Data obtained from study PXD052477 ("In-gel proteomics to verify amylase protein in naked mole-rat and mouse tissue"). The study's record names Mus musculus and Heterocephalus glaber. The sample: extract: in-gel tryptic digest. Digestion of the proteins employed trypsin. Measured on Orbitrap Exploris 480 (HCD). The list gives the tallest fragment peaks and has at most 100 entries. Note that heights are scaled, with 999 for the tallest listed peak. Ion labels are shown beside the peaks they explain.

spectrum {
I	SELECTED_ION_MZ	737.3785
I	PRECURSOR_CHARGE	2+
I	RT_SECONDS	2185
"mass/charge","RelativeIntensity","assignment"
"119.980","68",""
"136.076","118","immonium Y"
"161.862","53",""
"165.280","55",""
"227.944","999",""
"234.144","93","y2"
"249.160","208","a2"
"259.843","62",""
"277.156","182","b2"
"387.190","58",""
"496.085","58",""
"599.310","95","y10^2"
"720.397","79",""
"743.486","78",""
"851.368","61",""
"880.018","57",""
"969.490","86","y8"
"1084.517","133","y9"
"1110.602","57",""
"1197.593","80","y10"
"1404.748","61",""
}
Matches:
* LYIDSYEKDISK - fairly high, 90%
Chemical formula: C67H104N14O23
Share of listed intensity explained: 36%
Measured neutral mass: 1472.742 Da
Order not shown by the fragments: L1-Y2, S5-I10, S11-K12